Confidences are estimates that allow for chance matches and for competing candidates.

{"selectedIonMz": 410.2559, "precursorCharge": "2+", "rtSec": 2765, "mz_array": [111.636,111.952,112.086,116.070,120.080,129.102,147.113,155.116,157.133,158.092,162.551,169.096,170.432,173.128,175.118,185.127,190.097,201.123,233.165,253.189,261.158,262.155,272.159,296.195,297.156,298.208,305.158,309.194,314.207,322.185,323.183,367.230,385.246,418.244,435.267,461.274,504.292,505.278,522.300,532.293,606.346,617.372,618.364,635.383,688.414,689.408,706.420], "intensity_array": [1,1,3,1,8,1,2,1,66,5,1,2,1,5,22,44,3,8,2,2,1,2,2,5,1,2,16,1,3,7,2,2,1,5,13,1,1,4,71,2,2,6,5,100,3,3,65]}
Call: LALSLFR, confident, 99%
Monoisotopic mass: 818.5014 Da | Matched intensity: 93% | Cleavages seen: 6 of 6 | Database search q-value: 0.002 | Organism: Homo sapiens | Precursor neutral mass: 818.497 Da | Order not fixed by the main ion series: none
Fragment matches: 175.118 [y_1], 322.185 [y_2], 435.267 [y_3], 522.300 [y_4], 635.383 [y_5], 706.420 [y_6], 185.127 [b_2], 298.208 [b_3], 385.246 [b_4], 158.092 [y_1-NH3], 305.158 [y_2-NH3], 418.244 [y_3-NH3], 504.292 [y_4-H2O], 505.278 [y_4-NH3], 617.372 [y_5-H2O], 309.194 [y_5-H2O++], 688.414 [y_6-H2O], 367.230 [b_4-H2O], 157.133 [a_2], 173.128 [internal LS-CO], 201.123 [internal LS], 233.165 [internal LF-CO], 261.158 [internal LF], 272.159 [internal ALS], 296.195 [internal LSL-H2O], 314.207 [internal LSL], 461.274 [internal LSLF], 112.086 [R-NH3 immonium], 120.080 [F immonium]

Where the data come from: In terms of species, the sample is from Homo sapiens. Sample details: strain: A549; material: cell lysate immunoprecipitate; extract: anti-FLAG immunoprecipitation. The proteins underwent trypsin digestion. Precursors were fragmented using HCD; instrument: Orbitrap Exploris 480.